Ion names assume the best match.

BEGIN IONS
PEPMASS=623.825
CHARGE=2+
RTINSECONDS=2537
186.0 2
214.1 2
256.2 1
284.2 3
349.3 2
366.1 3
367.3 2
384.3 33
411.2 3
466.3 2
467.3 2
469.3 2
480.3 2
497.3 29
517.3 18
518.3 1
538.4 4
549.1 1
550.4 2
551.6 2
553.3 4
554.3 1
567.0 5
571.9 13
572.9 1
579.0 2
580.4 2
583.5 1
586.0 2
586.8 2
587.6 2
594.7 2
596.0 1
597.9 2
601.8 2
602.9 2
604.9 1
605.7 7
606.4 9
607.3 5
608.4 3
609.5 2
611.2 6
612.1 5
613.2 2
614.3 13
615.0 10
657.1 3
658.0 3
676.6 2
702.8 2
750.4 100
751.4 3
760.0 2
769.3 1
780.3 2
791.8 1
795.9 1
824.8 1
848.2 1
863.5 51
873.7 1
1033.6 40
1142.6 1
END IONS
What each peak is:
  467.3 y3+ +YER
  538.4 y4+ +A
  750.4 y6+ +PD
  863.5 y7+ +L
  1033.6 y8+ +K(ac)
  517.3 y8++
  567.0 y9++ +V
  214.1 b2+ +NV
  384.3 b3+ +K(ac)
  497.3 b4+ +L
  469.3 a4+
  615.0 parent-H2O++
  751.4 y6+ isotope
Leading candidate: NVK(ac)LPDAYER
Confidence: 98%
Also possible: n/a
Modifications: acetylation on K3
Theoretical neutral mass: 1245.6354 Da
Bonds covered: 6 of 9
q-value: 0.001
Protein's organism: Homo sapiens
Neutral mass: 1245.635 Da

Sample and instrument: The sample was prepared from Homo sapiens. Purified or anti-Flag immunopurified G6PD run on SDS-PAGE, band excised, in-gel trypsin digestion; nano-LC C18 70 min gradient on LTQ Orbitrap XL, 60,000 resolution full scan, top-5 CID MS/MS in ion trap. Sample details: genotype: G6PD site-specific acetyl-lysine K432; extract: in-gel trypsin digest of G6PD band. Protease: trypsin. How were the ions fragmented? By CID. Expect fragment mass errors of up to 0.5 m/z.